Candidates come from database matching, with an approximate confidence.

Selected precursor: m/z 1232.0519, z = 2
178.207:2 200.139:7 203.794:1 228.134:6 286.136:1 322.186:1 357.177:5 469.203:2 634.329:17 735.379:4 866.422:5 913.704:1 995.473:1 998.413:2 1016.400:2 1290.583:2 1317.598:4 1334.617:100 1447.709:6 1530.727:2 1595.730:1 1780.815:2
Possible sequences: {"NIEFDSYM(+15.99)IPQNEMTPTNFR": "highly likely"}
Chemical formula: C107H159N27O36S2
Monoisotopic mass: 2462.0882 Da
Error: +0.4 ppm
Measured neutral mass: 2462.089 Da
Residues whose order the peaks leave open: N1-I2, F4-M8, P10-N12, P16-N18, F19-R20
What each peak is: 200.139 a2, 228.134 b2, 322.186 y2, 357.177 b3, 469.203 int(PQNE), 634.329 y5, 735.379 y6, 866.422 y7, 995.473 y8, 1016.400 b8, 1317.598 y11-NH3, 1334.617 y11, 1447.709 y12

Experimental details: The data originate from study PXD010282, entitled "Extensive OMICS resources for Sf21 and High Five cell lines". Species in the dataset: Spodoptera frugiperda and Trichoplusia ni. Sample details: strain: High Five; material: cells; extract: tryptic peptides, high pH reversed-phase prefractionated; method: MaxQuant Andromeda peak list, HCD FTMS. Enzymatic digestion was performed using trypsin. The peak lists were processed by MaxQuant, which moves fragments of known charge to their 1+ m/z.